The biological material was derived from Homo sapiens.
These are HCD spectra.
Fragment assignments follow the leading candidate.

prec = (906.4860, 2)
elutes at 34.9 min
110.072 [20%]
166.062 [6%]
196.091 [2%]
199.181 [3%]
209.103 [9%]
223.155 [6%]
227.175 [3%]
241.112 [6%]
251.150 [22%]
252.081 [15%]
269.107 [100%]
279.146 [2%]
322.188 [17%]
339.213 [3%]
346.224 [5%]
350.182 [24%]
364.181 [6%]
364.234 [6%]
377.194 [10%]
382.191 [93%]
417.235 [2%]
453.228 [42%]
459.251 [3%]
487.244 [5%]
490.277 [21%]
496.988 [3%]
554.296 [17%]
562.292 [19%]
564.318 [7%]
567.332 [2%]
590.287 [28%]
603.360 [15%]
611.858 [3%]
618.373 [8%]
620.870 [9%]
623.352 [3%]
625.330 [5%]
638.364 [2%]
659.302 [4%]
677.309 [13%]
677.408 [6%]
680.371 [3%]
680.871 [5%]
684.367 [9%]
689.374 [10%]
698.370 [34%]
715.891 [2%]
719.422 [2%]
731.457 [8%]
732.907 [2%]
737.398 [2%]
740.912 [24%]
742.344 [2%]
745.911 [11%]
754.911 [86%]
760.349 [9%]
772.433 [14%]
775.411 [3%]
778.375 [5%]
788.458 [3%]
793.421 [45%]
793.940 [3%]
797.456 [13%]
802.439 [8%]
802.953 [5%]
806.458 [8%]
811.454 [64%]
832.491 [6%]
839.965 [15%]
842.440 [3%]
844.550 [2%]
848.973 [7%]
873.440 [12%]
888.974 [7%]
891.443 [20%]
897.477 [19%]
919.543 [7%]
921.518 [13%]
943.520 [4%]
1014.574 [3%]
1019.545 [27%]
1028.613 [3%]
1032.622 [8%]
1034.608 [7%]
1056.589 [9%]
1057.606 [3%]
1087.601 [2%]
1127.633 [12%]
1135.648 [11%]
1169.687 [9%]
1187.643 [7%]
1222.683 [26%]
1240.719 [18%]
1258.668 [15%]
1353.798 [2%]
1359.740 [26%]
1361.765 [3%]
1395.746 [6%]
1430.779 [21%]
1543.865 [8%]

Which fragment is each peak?
110.072 (imm H), 199.181 (internal-LI-CO), 209.103 (internal-AH), 223.155 (internal-HL-CO), 227.175 (internal-LI), 241.112 (a_2), 251.150 (internal-HL), 269.107 (b_2), 322.188 (internal-HLA), 364.181 (b_3-H2O), 364.234 (internal-HLI), 377.194 (internal-PAAH), 382.191 (b_3), 417.235 (y_4), 453.228 (b_4), 490.277 (internal-PAAHL), 554.296 (y_5), 562.292 (a_5), 590.287 (b_5), 603.360 (internal-PAAHLI), 625.330 (y_6), 659.302 (b_6-H2O), 680.371 (y_13++), 698.370 (b_13++), 715.891 (y_14++), 745.911 (b_14-H2O++), 754.911 (b_14++), 760.349 (b_7-H2O), 772.433 (y_15++), 775.411 (y_8-H2O), 778.375 (b_7), 793.421 (y_8), 811.454 (b_15++), 839.965 (b_16++), 873.440 (b_8-H2O), 891.443 (b_8), 897.477 (prec-H2O++), 921.518 (y_9), 1019.545 (b_9), 1034.608 (y_10), 1135.648 (y_11), 1187.643 (b_11), 1222.683 (y_12), 1258.668 (b_12), 1359.740 (y_13), 1395.746 (b_13), 1430.779 (y_14), 1543.865 (y_15)

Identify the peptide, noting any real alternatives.
MHLAHSTLKPAAHLIGD (99%)

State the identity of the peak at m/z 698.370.
The ion at m/z 698.370 is b_13++, corresponding to the first 13 residues (MHLAHSTLKPAAH), charge 2+.